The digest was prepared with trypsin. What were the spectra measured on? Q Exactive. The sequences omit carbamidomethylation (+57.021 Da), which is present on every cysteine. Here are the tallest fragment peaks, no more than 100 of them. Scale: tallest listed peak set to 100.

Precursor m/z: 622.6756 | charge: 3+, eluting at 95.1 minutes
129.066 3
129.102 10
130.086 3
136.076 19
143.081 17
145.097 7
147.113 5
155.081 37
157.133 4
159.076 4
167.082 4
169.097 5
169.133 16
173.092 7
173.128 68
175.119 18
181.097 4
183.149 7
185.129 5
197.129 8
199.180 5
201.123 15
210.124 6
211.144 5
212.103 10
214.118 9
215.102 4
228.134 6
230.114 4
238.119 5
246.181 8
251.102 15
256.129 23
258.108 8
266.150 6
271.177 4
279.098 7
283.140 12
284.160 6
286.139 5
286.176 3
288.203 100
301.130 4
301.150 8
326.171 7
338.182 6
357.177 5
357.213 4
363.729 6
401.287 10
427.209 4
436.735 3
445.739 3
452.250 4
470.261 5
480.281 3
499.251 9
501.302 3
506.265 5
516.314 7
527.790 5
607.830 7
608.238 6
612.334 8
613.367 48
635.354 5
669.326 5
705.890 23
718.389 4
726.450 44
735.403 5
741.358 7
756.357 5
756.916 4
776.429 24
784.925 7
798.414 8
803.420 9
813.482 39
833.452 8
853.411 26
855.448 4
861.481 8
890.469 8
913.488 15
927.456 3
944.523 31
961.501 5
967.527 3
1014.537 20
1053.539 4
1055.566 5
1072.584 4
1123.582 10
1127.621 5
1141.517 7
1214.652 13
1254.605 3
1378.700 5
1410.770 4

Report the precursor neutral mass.
1865.005 Da, i.e. (m/z − 1.00728) × 3.

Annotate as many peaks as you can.
y1 +R (175.12), y2 +L (288.20), y4 +ID (516.31), y5 +P (613.37), y6 +Y (776.43), y7 +H (913.49), y8 +T (1014.54), y9 +I (1127.62), y10 +S (1214.65), y10(2+) (607.83), y12 +PV (1410.77), y12(2+) (705.89), y14(2+) +GT (784.93), y15(2+) +P (833.45), b2 +SL (201.12), y2-17 (271.18), b11-18 (1072.58), a2 (173.13), PGT-18 internal (238.12), PGT internal (256.13), PVS-18 internal (266.15), PVS internal (284.16), PID internal (326.17), PGTPV internal (452.25), PVSITH internal (635.35), imm Y (136.08)

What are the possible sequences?
SLPGTPVSITHYPIDLR
Probability: 99%
Also possible: none close
Another precursor seems to contribute: AAAADVILSSNPSYMEVK [z=3] - b2 (143.08), y1 (147.11), b3 (214.12), y2 (246.18), b6 (499.25), y4 (506.27), b7 (612.33), y5 (669.33), y6 (756.36), y7 (853.41), y10 (1141.52), y11 (1254.61)